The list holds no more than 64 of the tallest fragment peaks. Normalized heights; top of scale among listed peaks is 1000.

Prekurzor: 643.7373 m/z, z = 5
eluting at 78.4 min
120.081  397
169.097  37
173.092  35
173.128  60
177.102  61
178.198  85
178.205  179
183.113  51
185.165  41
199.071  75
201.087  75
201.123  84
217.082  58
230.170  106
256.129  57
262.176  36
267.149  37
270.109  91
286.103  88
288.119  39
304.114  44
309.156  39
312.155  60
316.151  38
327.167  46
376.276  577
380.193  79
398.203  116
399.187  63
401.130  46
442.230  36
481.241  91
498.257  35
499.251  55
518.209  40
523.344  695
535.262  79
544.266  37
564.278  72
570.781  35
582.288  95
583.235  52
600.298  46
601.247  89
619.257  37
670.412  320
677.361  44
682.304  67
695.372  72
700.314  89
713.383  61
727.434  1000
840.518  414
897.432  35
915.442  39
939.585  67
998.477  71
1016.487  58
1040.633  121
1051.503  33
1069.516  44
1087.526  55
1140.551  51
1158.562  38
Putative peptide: TGPAATTLSDTAAAESLVDSSEVTVIGFFK(+229.16) (high)
PTMs: a TMT 6/10/11-plex tag on K30
Elemental formula: C139[13C]4H229N32[15N]O50
Calculated monoisotopic mass: 3213.6496 Da
Explained intensity: 82%
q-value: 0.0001
Protein match: Protein disulfide-isomerase (P4hb, P09103)
Residues: 135-164
Species: Mus musculus
Neutral mass: 3213.650 Da
Order taken from the database: T1-P3, S9-D10, A14-V23
Interpreted peaks: y1 (376.276); y2 (523.344); y2^2 (262.176); y3 (670.412); y4 (727.434); y5 (840.518); y6 (939.585); y7 (1040.633); b3 (256.129); b4 (327.167); b5 (398.203); b6 (499.251); b7 (600.298); b8 (713.383); b10 (915.442); b11 (1016.487); b12 (1087.526); b13 (1158.562); b4-H2O (309.156); b5-H2O (380.193); b6-H2O (481.241); b7-H2O (582.288); b8-H2O (695.372); b10-H2O (897.432); b11-H2O (998.477); b12-H2O (1069.516); b13-H2O (1140.551); int PA (169.097); int AT (173.092); int LS-CO (173.128); int LS-H2O (183.113); int DT-H2O (199.071); int AE (201.087); int LS (201.123); int DT (217.082); int DTA-H2O (270.109); int SDT-H2O (286.103); int DTA (288.119); int SDT (304.114); int LSD (316.151); int PAATT (442.230); Imm-F (120.081); cleaved tag (230.170)

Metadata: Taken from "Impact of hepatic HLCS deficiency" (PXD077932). The biological material was derived from Mus musculus. The sample: run type: fraction series; material: liver; genotype: Hlcs floxed; time: 24 h fasted; tmt mix: eGFP-injected control and iCre-injected Hlcs liver knockout; fraction: 2. The digest was prepared with trypsin. MS/MS on Orbitrap Fusion Lumos, fragmentation by HCD.